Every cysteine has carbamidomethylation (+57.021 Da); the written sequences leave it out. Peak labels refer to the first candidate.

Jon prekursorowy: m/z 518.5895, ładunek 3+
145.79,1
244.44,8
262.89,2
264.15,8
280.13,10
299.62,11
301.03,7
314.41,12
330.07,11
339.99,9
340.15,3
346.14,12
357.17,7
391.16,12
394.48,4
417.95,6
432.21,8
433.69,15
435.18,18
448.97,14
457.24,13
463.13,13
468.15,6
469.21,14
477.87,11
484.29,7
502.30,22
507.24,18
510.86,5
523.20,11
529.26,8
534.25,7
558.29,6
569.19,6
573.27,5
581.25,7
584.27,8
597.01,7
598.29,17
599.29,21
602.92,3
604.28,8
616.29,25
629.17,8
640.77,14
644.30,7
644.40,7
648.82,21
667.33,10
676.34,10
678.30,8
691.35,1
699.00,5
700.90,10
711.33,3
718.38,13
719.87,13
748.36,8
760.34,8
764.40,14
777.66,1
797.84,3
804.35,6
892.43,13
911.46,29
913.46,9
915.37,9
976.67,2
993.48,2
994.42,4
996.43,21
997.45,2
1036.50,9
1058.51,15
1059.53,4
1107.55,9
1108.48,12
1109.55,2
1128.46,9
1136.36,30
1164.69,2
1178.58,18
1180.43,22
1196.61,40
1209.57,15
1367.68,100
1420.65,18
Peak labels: 1367.68 -> y11; 911.46 -> y7; 502.30 -> y4; 648.82 -> y10²⁺; 1178.58 -> y9-NH3; 598.29 -> y9²⁺; 469.21 -> b8²⁺; 764.40 -> y6; 719.87 -> y12²⁺; 391.16 -> internal FDQ; 484.29 -> y4-H2O
Candidate sequences: {"DAATHFFFDQINK": "90%"}
Molecular formula: C72H100N18O21
Mass error: +10.0 ppm
Matched intensity: 27%
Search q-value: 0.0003
Precursor neutral mass: 1552.747 Da

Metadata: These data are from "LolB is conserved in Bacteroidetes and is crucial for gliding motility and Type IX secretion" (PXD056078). Derived from Flavobacterium johnsoniae. Proteins were digested with trypsin. Source instrument: timsTOF Pro.